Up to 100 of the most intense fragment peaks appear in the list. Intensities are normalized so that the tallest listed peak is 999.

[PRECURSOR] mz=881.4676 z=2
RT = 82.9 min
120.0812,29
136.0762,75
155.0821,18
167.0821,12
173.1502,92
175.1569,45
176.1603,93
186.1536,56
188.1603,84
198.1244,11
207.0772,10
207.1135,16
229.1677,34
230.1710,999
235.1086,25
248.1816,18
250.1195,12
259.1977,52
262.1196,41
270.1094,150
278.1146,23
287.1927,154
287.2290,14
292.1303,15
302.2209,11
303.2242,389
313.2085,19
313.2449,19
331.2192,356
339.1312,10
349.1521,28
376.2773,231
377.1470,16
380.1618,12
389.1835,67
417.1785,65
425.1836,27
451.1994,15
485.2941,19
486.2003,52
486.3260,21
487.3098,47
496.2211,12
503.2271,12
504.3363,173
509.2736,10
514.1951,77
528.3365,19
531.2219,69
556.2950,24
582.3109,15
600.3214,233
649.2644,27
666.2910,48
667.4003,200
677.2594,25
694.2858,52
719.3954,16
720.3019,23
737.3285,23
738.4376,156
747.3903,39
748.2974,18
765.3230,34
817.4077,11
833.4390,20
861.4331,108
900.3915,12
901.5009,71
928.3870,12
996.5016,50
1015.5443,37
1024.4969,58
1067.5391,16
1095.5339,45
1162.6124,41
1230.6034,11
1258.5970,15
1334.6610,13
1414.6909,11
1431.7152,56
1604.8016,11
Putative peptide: (tmt)-TPGDFNYAYQK(tmt), confident, 99%
Modified residues: a TMT 6/10/11-plex tag on the N-terminus and a TMT 6/10/11-plex tag on K11
Formula: C76[13C]8H122N16[15N]2O23
Theoretical neutral mass: 1760.9139 Da
Precursor error: +3.8 ppm
Intensity explained: 76%
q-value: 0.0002
Organism: Mus musculus
Neutral mass: 1760.921 Da
Residues whose order the peaks leave open: none
Fragment annotation: [(376.2773, "y1"), (504.3363, "y2"), (667.4003, "y3"), (738.4376, "y4"), (901.5009, "y5"), (1015.5443, "y6"), (1162.6124, "y7"), (1334.6610, "y9"), (1431.7152, "y10"), (331.2192, "b1"), (485.2941, "b3"), (600.3214, "b4"), (747.3903, "b5"), (861.4331, "b6"), (1024.4969, "b7"), (1095.5339, "b8"), (1258.5970, "b9"), (486.3260, "y2-H2O"), (487.3098, "y2-NH3"), (1414.6909, "y10-NH3"), (582.3109, "b4-H2O"), (303.2242, "a1"), (719.3954, "a5"), (833.4390, "a6"), (996.5016, "a7"), (1067.5391, "a8"), (1230.6034, "a9"), (155.0821, "internal PG"), (207.1135, "internal YA-CO"), (235.1086, "internal YA"), (250.1195, "internal NY-CO"), (262.1196, "internal FN"), (270.1094, "internal PGD"), (278.1146, "internal NY"), (292.1303, "internal YQ"), (349.1521, "internal NYA"), (377.1470, "internal DFN"), (417.1785, "internal PGDF"), (425.1836, "internal FNY"), (496.2211, "internal FNYA"), (531.2219, "internal PGDFN"), (694.2858, "internal PGDFNY"), (120.0812, "imm. F"), (136.0762, "imm. Y"), (230.1710, "tag ion")]

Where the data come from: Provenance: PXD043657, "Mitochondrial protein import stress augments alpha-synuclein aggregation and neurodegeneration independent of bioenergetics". The sample originates from Mus musculus. The proteins were cleaved with trypsin. MS used: Orbitrap Fusion Lumos.